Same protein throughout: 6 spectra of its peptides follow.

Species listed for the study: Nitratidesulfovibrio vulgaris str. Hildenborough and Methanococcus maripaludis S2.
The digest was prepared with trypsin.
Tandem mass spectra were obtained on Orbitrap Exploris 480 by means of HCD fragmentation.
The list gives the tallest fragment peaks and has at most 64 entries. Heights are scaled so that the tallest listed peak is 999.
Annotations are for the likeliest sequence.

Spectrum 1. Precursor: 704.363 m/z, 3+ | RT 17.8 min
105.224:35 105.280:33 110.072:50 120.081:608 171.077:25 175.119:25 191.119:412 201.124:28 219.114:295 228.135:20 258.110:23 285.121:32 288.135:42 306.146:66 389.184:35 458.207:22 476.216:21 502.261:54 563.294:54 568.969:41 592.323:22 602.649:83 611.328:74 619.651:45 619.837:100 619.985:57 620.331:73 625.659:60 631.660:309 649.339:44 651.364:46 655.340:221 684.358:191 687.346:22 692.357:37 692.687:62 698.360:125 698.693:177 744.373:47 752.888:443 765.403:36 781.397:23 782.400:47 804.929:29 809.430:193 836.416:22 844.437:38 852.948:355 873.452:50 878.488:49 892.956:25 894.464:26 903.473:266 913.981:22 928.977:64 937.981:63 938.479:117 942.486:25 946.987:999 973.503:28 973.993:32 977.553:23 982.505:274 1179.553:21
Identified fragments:
y16^2+ 946.99
imm(F) 120.08
y12^2+ 752.89
a2 191.12
y14^2+ 852.95
y16^3+ 631.66
b2 219.11
b17^2+ 982.51
y15^2+ 903.47
y17^3+ 655.34
y13^2+ 809.43
y11^2+ 684.36
precursor-NH3^3+ 698.69
precursor-H2O^3+ 698.36
y16-NH3^2+ 938.48
y10^2+ 619.84
y15^3+ 602.65
y5 611.33
b3 306.15
y16-H2O^2+ 937.98
y9^2+ 563.29
imm(H) 110.07
b7 744.37
b3-H2O 288.14
y14-NH3^2+ 844.44
b4-H2O 389.18
b17-NH3^2+ 973.99
y2 285.12
int(SL) 201.12
b17-H2O^2+ 973.50
y15-H2O^2+ 894.46
int(QE) 258.11
b16^2+ 913.98
b5-H2O 476.22
Peptide: FASTSLHELTRQEGIRHE
Posterior probability: 99%
Looks chimeric with: MDGQVLNPHEIR/2 at m/z 704.86, with y1 175.12, y5 651.36, y6 765.40, y7 878.49, y8 977.55

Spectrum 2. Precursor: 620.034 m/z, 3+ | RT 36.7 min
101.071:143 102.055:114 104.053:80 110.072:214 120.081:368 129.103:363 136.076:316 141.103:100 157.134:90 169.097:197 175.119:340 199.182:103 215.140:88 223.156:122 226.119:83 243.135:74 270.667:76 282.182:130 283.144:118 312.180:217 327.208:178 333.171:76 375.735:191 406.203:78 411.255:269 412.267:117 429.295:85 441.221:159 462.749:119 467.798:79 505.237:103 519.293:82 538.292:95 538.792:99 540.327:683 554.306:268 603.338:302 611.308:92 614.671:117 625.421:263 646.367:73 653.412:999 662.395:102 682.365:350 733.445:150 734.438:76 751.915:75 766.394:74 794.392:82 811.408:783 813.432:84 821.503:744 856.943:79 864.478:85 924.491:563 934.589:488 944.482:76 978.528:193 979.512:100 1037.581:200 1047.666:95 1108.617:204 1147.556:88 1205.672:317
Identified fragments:
b6 653.41
y6 811.41
b8 821.50
b5 540.33
y7 924.49
b9 934.59
y5 682.37
y1 175.12
y10 1205.67
y10^2+ 603.34
b8^2+ 411.26
y4 554.31
a6 625.42
y2 312.18
imm(H) 110.07
y9 1108.62
y8 1037.58
int(PA) 169.10
b7^2+ 375.74
b6^2+ 327.21
y3 441.22
b7-NH3 733.45
imm(Q) 101.07
int(LPA) 282.18
y7^2+ 462.75
b4 412.27
imm(E) 102.06
int(PA-CO) 141.10
b10 1047.67
int(LE-CO) 215.14
y8^2+ 519.29
b9^2+ 467.80
y6^2+ 406.20
b5^2+ 270.67
y5-NH3^2+ 333.17
int(LE) 243.14
Peptide: RALAQLPALLEQLEHR
Posterior probability: 99%

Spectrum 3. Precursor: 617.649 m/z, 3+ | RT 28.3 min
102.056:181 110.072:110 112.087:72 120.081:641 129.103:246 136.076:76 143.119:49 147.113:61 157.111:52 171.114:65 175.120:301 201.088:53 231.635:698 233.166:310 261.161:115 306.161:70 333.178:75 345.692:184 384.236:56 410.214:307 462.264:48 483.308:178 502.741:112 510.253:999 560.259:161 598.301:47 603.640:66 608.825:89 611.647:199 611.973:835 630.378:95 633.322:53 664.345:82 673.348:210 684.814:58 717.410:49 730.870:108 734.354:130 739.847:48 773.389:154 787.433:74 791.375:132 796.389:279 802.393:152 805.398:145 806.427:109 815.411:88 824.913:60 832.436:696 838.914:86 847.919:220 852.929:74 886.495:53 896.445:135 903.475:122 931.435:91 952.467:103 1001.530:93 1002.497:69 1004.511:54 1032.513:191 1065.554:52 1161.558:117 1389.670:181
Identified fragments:
y8^2+ 510.25
precursor-NH3^3+ 611.97
y3^2+ 231.64
b7 832.44
imm(F) 120.08
y6^2+ 410.21
y1 175.12
y14^2+ 847.92
y5-NH3 673.35
precursor-H2O^3+ 611.65
b9 1032.51
y5^2+ 345.69
imm(E) 102.06
b12 1389.67
b4 483.31
y4-NH3 560.26
b13^2+ 773.39
y6-NH3 802.39
y13^2+ 791.38
y12^2+ 734.35
b8 903.48
b10 1161.56
b5 630.38
y7-NH3 931.44
b7-NH3 815.41
b14^2+ 838.91
imm(R-NH3) 112.09
y2 306.16
y11^2+ 684.81
b3 384.24
int(AE) 201.09
y1-H2O 157.11
b6 717.41
y3 462.26
Peptide: RLNVFSDAEELDRMR
Posterior probability: 99%

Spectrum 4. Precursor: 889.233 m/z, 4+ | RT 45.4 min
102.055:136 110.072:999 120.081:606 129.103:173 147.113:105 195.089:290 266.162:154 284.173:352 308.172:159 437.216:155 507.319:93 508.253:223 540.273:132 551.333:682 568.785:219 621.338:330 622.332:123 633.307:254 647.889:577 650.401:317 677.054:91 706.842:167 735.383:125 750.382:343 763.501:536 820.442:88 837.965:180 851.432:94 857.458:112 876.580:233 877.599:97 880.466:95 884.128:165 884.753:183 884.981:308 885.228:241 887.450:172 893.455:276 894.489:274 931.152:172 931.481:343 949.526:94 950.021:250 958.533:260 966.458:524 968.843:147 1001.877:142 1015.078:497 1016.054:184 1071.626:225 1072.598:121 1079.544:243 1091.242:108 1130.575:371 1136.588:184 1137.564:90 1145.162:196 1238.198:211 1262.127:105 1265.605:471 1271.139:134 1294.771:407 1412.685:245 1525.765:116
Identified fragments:
imm(H) 110.07
y5 551.33
imm(F) 120.08
y12^2+ 647.89
b9 966.46
y18^2+ 1015.08
b12 1265.61
y12 1294.77
b20^2+ 1130.58
y2 284.17
b7 750.38
b25^3+ M+1 931.48
b6 621.34
y6 650.40
precursor-NH3^4+ 884.98
b2 195.09
b24^3+ 893.46
y17^2+ 958.53
b12^2+ 633.31
y17-NH3^2+ 950.02
b13 1412.69
b10 1079.54
precursor-NH3^4+ M+1 885.23
y8 876.58
y19^2+ 1071.63
b5 508.25
b11^2+ 568.79
y22^2+ 1238.20
y20^2+ 1145.16
b31^3+ 1136.59
y15^2+ 837.97
y1-H2O 129.10
b25^3+ 931.15
b13^2+ 706.84
b3 308.17
b4 437.22
y2-H2O 266.16
b26^3+ 968.84
imm(E) 102.06
b23^2+ 1271.14
b10^2+ 540.27
b14 1525.77
y1 147.11
b23-H2O^2+ 1262.13
y17-H2O^2+ 949.53
b8 851.43
y9^2+ 507.32
y18^3+ 677.05
Peptide: HGIEALETDLGEFIIQLNHEPPSHIIVPAVHK
Posterior probability: 99%

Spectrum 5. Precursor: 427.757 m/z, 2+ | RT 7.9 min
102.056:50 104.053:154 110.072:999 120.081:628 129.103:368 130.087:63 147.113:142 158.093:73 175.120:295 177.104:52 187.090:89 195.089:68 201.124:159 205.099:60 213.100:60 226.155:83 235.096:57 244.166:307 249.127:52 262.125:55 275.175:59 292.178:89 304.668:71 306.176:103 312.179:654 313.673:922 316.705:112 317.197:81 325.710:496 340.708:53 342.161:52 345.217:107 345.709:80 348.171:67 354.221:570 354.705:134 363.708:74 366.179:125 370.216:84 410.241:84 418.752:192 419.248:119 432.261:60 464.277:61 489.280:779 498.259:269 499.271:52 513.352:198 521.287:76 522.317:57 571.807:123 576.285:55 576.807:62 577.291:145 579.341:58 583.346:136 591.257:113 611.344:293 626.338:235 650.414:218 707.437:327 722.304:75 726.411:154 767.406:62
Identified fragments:
imm(H) 110.07
imm(F) 120.08
y6^2+ 354.22
y5^2+ 325.71
y1-H2O 129.10
y6 707.44
y2 244.17
b5 611.34
b4 498.26
y5 650.41
y4 513.35
precursor-H2O^2+ 418.75
y1 147.11
a5 583.35
b6^2+ 354.71
precursor-NH3^2+ 419.25
b5^2+ 306.18
b2-H2O 187.09
y2-H2O 226.16
y5-NH3^2+ 317.20
y6-NH3^2+ 345.71
int(GH) 195.09
y1-NH3 130.09
int(GHRL) 464.28
b2 205.10
b3 342.16
a2 177.10
Peptide: FGHRLPK
Posterior probability: 99%

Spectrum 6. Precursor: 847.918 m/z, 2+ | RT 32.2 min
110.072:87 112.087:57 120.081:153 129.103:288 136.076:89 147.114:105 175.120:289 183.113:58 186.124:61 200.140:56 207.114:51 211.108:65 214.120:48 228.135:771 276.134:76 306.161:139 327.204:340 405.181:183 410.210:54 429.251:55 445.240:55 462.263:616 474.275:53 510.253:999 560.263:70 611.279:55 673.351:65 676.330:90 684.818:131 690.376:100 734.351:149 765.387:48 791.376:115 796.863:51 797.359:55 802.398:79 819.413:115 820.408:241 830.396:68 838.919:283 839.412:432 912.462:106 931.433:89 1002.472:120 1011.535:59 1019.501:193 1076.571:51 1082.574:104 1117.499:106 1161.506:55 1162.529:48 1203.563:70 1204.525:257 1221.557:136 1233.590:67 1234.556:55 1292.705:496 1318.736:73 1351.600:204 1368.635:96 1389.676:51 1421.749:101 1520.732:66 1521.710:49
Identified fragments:
y8^2+ 510.25
b2 228.14
y3 462.26
precursor-NH3^2+ 839.41
b3 327.20
y1 175.12
precursor-H2O^2+ 838.92
y10-NH3 1204.53
y11-NH3 1351.60
y8 1019.50
imm(F) 120.08
y12^2+ 734.35
y2 306.16
y10 1221.56
y11^2+ 684.82
y8-NH3 1002.47
y13^2+ 791.38
y6 819.41
y9-NH3 1117.50
y5 690.38
y11 1368.64
b6 676.33
y7-NH3 931.43
y6-NH3 802.40
y10-H2O 1203.56
y4-NH3 560.26
b13 1520.73
b2-NH3 211.11
y5-NH3 673.35
int(NV-CO) 186.12
imm(R-NH3) 112.09
a2 200.14
y3-NH3 445.24
y10^2+ 611.28
b4 474.28
b12 1389.68
int(NV) 214.12
Peptide: LNVFSDAEELDRMR
Posterior probability: 99%

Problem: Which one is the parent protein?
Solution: Iron-sulfur cluster-binding protein (DVU_1782, Q72B56, Nitratidesulfovibrio vulgaris).

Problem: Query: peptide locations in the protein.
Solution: RLNVFSDAEELDRMR (37-51), LNVFSDAEELDRMR (38-51), RALAQLPALLEQLEHR (60-75), HGIEALETDLGEFIIQLNHEPPSHIIVPAVHK (128-159), FGHRLPK (436-442), FASTSLHELTRQEGIRHE (458-475).

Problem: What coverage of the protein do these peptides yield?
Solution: Of 475 residues, they cover 88 (19%).